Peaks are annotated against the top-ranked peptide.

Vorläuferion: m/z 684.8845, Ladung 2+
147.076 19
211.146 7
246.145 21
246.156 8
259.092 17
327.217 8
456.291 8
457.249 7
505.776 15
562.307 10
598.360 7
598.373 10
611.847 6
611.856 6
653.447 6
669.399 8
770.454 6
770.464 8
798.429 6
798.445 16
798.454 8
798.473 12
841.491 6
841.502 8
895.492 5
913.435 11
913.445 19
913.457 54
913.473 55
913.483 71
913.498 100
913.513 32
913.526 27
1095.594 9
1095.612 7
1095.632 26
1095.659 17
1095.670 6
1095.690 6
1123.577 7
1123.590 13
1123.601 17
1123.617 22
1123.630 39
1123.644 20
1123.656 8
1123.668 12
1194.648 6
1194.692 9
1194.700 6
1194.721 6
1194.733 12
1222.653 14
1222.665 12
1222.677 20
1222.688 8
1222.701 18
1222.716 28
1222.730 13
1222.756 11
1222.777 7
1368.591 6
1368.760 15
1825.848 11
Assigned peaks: 147.076 y1 +Q, 246.145 y2 +V, 456.291 y4 +PL, 327.217 b3 +AVR, 598.373 b6 +LSA, 669.399 b7 +A, 798.445 b8 +E, 913.473 b9 +D, 457.249 b9^2, 505.776 b10^2 +P, 1123.617 b11 +L, 562.307 b11^2, 1222.677 b12 +V, 611.847 b12^2, 895.492 b9-H2O, 770.454 a8, 1095.612 a11, 1194.692 a12, 1368.760 p
Interpretation: AVRLSAAEDPLVQ, 99%
Modifications: none | Chemical formula: C59H101N17O20 | Mass error: +9.9 ppm | Bonds covered: 8 of 12 | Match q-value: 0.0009 | Source protein: Lanosterol synthase (LSS, P48449) | Location: 245-257 | Stretches of unproven order: A1-R3, L4-A6

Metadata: The sample was prepared from Homo sapiens. Sample conditions: run type: fraction series; strain: IHW09063; material: HLA-homozygous B lymphoblastoid cells; medium: RPMI with 15% fetal bovine serum and sodium pyruvate; extract: HLA-DQ-bound peptides (SPVL3 antibody affinity eluate); fraction: RP-HPLC fraction 20. No protease was used to prepare these peptides. The instrument was TripleTOF 5600.